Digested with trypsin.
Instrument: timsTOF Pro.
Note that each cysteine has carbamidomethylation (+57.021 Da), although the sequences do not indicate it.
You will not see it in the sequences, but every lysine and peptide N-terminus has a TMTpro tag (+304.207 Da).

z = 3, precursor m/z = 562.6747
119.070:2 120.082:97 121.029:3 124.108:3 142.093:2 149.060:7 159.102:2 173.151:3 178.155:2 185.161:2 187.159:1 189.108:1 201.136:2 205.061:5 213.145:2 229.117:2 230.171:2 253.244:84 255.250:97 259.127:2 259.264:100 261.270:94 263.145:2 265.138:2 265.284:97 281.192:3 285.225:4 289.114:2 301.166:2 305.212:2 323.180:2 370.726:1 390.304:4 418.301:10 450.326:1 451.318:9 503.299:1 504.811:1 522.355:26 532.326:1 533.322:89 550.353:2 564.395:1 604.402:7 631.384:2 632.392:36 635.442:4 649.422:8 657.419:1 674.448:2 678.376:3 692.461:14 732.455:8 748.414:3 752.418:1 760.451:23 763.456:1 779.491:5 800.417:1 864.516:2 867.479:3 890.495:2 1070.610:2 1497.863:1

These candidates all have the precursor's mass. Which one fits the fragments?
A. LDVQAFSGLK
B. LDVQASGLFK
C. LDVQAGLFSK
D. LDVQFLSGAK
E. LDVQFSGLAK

E, peptide LDVQFSGLAK. b and y ions with a match: 6 for A, 5 for B, 5 for C, 7 for D and 9 for E.

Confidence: very strong
Assigned peaks:
- immonium F, 120.082
- tag ion, 305.212
- a1+, 390.304
- b1+, 418.301
- y1+, 451.318
- y2+, 522.355
- b2+, 533.322
- a3+, 604.402
- b3+, 632.392
- y3+, 635.442
- y4-H2O+, 674.448
- y4+, 692.461
- a4+, 732.455
- b4+, 760.451
- y5+, 779.491
- b5-NH3+, 890.495